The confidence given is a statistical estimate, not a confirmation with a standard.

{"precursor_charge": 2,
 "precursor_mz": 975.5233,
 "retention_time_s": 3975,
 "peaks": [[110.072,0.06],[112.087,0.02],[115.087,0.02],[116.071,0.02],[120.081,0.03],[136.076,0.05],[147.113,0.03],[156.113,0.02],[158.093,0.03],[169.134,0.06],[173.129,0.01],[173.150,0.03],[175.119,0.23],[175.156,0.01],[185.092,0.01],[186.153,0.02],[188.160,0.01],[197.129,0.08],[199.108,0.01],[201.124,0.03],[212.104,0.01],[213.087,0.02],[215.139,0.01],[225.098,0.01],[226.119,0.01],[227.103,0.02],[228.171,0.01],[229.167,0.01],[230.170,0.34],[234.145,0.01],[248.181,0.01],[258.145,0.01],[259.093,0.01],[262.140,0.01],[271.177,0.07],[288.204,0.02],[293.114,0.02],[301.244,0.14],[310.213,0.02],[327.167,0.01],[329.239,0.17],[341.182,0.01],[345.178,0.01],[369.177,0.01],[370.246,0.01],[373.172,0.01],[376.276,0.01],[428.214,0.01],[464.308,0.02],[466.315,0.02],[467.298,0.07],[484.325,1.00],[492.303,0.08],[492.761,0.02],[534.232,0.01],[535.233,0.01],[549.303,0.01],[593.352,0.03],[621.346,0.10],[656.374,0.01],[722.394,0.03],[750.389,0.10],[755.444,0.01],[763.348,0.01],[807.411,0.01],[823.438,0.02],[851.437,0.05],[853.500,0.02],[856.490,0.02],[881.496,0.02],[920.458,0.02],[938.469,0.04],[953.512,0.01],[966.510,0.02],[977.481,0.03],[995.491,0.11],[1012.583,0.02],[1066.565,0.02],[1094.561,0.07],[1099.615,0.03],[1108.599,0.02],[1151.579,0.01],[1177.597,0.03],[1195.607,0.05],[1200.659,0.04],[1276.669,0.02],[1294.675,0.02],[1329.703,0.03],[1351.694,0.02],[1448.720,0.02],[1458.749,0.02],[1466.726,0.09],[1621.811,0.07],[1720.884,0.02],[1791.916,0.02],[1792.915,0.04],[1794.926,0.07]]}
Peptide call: [TMT6plex]-VYEETSGVTVGDPVLR
Conf.: 99%
Alternatives: none
Mods: a TMT 6/10/11-plex tag on the N-terminus; Calculated mass: 1949.0309 Da; Share of listed intensity explained: 83%; Backbone bonds with an ion: 14 of 15; Residues whose order the peaks leave open: P13-V14
Interpreted peaks:
* 112.087 = R-NH3 immonium
* 136.076 = Y immonium
* 158.093 = y1-NH3
* 169.134 = internal PV-CO
* 173.129 = internal VT-CO
* 175.119 = y1
* 185.092 = internal DP-CO
* 197.129 = internal PV
* 201.124 = internal VT
* 213.087 = internal DP
* 230.170 = whole tag
* 258.145 = internal GVT
* 259.093 = internal EE
* 271.177 = y2-NH3
* 288.204 = y2
* 293.114 = internal YE
* 301.244 = a1
* 310.213 = internal PVL
* 329.239 = b1
* 345.178 = internal TSGV
* 369.177 = internal VGDP
* 370.246 = y3-NH3
* 373.172 = internal TVGD
* 464.308 = a2
* 466.315 = y4-H2O
* 467.298 = y4-NH3
* 484.325 = y4
* 492.303 = b2
* 593.352 = a3
* 621.346 = b3
* 656.374 = y6
* 722.394 = a4
* 750.389 = b4
* 755.444 = y7
* 823.438 = a5
* 851.437 = b5
* 856.490 = y8
* 920.458 = b6-H2O
* 938.469 = b6
* 977.481 = b7-H2O
* 995.491 = b7
* 1012.583 = y10
* 1066.565 = a8
* 1094.561 = b8
* 1099.615 = y11
* 1177.597 = b9-H2O
* 1195.607 = b9
* 1200.659 = y12
* 1276.669 = b10-H2O
* 1294.675 = b10
* 1329.703 = y13
* 1351.694 = b11
* 1448.720 = b12-H2O
* 1458.749 = y14
* 1466.726 = b12
* 1621.811 = y15

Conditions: The sample comes from Drosophila melanogaster. Enzymatic digestion was performed using trypsin. The fragments were produced by HCD.